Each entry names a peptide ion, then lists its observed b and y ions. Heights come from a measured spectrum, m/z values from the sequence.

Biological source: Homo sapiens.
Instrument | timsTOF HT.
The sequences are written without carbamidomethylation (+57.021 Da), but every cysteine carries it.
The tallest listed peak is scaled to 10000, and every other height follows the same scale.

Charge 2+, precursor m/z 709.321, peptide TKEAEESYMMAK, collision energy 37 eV
359.19  10000 [b3], 559.27  8511 [b5], 730.33  4043 [y6], 775.35  6099 [b7], 859.37  3262 [y7]
988.41  2908 [y8], 1059.45  4397 [y9], 1069.45  5747 [b9], 1188.49  6172 [y10]

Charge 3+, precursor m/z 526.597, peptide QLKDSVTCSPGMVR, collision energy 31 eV
274.19  3381 [y2], 280.15  9360 [y5 2+], 323.67  4902 [y6 2+], 370.24  3186 [b3], 405.23  3040 [y3]
454.21  2942 [y8 2+], 462.25  6714 [y4], 466.73  6470 [b8 2+], 485.27  3921 [b4], 559.30  6763 [y5]
572.30  3579 [b5], 646.33  10000 [y6], 668.82  3481 [y12 2+], 671.37  2549 [b6], 772.42  5000 [b7]
806.36  8188 [y7], 907.41  3381 [y8], 932.45  1814 [b8], 1019.48  2646 [b9], 1208.54  6714 [y11]

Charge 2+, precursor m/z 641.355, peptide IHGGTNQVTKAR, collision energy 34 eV
251.15  10000 [b2], 908.46  3630 [b9], 974.54  4226 [y9], 1031.56  1904 [y10], 1168.62  1786 [y11]

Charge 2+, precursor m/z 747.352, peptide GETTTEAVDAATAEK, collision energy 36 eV
276.16  3987 [y2], 288.12  3147 [b3], 347.19  8110 [y3], 389.17  8672 [b4], 448.24  2517 [y4]
490.21  4407 [b5], 519.28  4407 [y5], 590.31  3777 [y6], 690.29  3076 [b7], 705.34  5664 [y7]
789.36  4966 [b8], 804.41  10000 [y8], 875.45  3916 [y9], 1004.49  5454 [y10], 1046.46  7134 [b11]
1105.54  6924 [y11], 1206.58  4895 [y12]

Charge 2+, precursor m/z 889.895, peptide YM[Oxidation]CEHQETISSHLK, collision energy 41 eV
571.32  6118 [y5], 737.24  10000 [b5], 785.45  2913 [y7], 914.49  6602 [y8], 994.34  2622 [b7]
1042.55  6309 [y9], 1179.61  5728 [y10]

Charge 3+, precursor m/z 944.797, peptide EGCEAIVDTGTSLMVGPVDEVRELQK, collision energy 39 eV
347.10  3540 [b3], 451.26  6211 [y7 2+], 547.18  4907 [b5], 635.34  3604 [y11 2+], 660.27  10000 [b6]
759.33  3416 [b7], 850.46  3604 [y15 2+], 874.36  4907 [b8], 929.49  2174 [y17 2+], 975.41  2484 [b9]
980.01  5591 [y18 2+], 1037.53  5029 [y19 2+], 1087.06  4285 [y20 2+], 1143.60  6772 [y21 2+], 1179.12  3604 [y22 2+]

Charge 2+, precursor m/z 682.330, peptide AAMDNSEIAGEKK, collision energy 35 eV
274.12  10000 [b3], 461.27  7124 [y4], 532.31  5620 [y5], 645.39  3792 [y6], 719.27  9414 [b7]
774.44  2549 [y7], 832.35  4119 [b8], 861.47  3530 [y8], 975.51  4248 [y9], 1090.54  7319 [y10]
1221.58  1896 [y11]

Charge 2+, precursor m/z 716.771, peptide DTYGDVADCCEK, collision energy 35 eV
380.15  6284 [b3], 436.19  3887 [y3], 437.17  1658 [b4], 552.19  4915 [b5], 596.22  6113 [y4]
651.26  10000 [b6], 711.24  6855 [y5], 722.30  2515 [b7], 782.28  6455 [y6], 881.35  5029 [y7]
996.38  5942 [y8], 997.36  7314 [b9], 1053.40  5029 [y9], 1216.46  4399 [y10], 1286.43  1886 [b11]

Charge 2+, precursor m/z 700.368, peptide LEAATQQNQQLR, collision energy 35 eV
243.13  9277 [b2], 288.20  3389 [y2], 416.26  5610 [y3], 486.26  5332 [b5], 658.36  10000 [y5]
742.37  3110 [b7], 786.42  3833 [y6], 914.48  5112 [y7], 1015.53  1278 [y8], 1157.60  4167 [y10]

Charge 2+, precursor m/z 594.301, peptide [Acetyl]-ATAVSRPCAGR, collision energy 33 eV
286.14  10000 [b3], 303.18  5000 [y3], 560.26  1930 [y5], 628.34  2808 [b6], 885.42  3115 [b8]
1013.48  4473 [b10]

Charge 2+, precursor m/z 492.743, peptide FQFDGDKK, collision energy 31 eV
275.21  6572 [y2], 276.13  10000 [b2], 447.26  6001 [y4], 562.28  9287 [y5], 709.35  6431 [y6]
837.41  2285 [y7]